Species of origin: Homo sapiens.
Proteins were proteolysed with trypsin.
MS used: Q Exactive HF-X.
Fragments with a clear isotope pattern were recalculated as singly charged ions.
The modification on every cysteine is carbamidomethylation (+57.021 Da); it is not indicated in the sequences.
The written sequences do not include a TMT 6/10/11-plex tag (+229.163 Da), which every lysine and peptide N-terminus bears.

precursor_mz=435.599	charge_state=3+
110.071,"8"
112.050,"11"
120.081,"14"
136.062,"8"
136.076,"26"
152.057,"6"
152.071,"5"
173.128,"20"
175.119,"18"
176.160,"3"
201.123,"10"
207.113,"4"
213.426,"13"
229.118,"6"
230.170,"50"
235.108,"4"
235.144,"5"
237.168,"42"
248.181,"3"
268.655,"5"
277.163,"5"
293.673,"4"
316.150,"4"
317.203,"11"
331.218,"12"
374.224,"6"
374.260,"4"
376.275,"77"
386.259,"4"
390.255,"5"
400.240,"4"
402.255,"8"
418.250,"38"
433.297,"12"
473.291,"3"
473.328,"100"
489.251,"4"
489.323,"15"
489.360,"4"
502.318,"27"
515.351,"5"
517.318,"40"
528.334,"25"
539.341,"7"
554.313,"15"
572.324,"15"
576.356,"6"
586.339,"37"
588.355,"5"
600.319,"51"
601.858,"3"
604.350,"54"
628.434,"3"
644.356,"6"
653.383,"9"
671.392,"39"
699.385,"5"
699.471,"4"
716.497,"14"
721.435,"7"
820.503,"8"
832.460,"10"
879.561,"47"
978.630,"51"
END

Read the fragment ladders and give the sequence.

The neutral mass is 1303.775 Da for the 3+ precursor at m/z 435.599.

y series | from C-terminus | start H2O + H+ (19.018):
y1 376.275: +357.257 = K(+229.16)
y2 473.328: +97.053 = P
y3 588.355: +115.027 = D
MH+ exceeds the last y ion by 716.43, corresponding to a gap of unknown composition

b ladder from the N-terminus, baseline proton = 1.007:
b1 317.203: +316.196 = S with the terminal +229.16
b2 418.250: +101.047 = T
b3 517.318: +99.068 = V
b4 604.350: +87.032 = S
b6 832.460: +228.110 = a gap that could be D + L/I, or E + V, or M + P
Spacing between the final b ion and MH+ minus water: 454.31 = a gap that could be K(+229.16) + P

Joining the ladders at b 604.350 and y 588.355: 113.08 = L/I

STVSLDPK is the matched peptide, and its calculated mass is 1303.775 Da. The ladders do not distinguish L from I.

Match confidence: 99%
Peak annotations:
mz,ion
376.275,y_1
473.328,y_2
237.168,y_2++
588.355,y_3
317.203,b_1
418.250,b_2
517.318,b_3
604.350,b_4
832.460,b_6
400.240,b_2-H2O
586.339,b_4-H2O
390.255,a_2
489.323,a_3
576.356,a_4
173.128,internal TV-CO
201.123,internal TV
229.118,internal LD
316.150,internal SLD
230.170,whole tag